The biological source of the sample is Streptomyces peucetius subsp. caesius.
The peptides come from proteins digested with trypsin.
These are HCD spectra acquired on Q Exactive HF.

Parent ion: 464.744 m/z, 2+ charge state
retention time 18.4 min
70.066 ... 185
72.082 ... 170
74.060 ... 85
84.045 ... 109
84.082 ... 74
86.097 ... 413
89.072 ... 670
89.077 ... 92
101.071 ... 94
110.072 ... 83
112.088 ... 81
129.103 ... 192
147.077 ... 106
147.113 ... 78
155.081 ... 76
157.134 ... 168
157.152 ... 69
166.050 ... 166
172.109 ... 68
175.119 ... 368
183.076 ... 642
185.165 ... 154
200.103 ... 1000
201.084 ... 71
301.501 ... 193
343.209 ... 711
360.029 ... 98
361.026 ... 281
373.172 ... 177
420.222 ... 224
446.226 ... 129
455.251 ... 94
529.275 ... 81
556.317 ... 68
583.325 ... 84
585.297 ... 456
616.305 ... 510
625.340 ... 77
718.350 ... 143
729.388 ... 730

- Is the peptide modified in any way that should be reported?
  No, there is none to report.

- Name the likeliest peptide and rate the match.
  AQLSRPEQ, 0.90

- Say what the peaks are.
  {"b2+": 200.103, "y6+": 729.388, "b2-NH3+": 183.076, "y5+": 616.305, "L/I immonium": 86.097, "y7-H2O++": 420.222, "P immonium": 70.066, "y3+": 373.172, "E-H2O immonium": 84.045, "y1+": 147.077, "Q immonium": 101.071, "R-NH3 immonium": 112.088, "y4+": 529.275, "b5+": 556.317, "a2+": 172.109}

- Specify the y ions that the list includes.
  y1, y3, y4, y5 and y6.